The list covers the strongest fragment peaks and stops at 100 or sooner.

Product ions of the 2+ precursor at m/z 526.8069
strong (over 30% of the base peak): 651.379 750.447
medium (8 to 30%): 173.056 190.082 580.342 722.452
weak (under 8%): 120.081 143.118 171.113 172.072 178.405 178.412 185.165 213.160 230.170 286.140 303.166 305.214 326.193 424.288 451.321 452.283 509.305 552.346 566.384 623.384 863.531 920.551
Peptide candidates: {"[TMTpro]-FQGLLGN": 0.75}
Measured neutral mass: 1051.599 Da
Annotated peaks: y2 = 190.082, y3 = 303.166, b1 = 452.283, b2 = 580.342, b4 = 750.447, b5 = 863.531, b6 = 920.551, y2-H2O = 172.072, y2-NH3 = 173.056, y3-NH3 = 286.140, a1 = 424.288, a2 = 552.346, a4 = 722.452, int. GL-CO = 143.118, int. GL = 171.113, Imm-F = 120.081, cleaved tag = 305.214

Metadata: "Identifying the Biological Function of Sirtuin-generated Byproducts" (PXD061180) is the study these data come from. The sample analysed here came from Homo sapiens. Recorded for this sample: strain: HCT116; material: cell lysate; extract: soluble fraction after 48-58 °C heat gradient; multiplexed treatments: water control, O-acetyl-ADP-ribose, ADP-ribose, nicotinamide, NAD, AMP (1 mM each). Peptides were generated by digestion with trypsin. MS instrument: Orbitrap Fusion Lumos | fragmentation: HCD.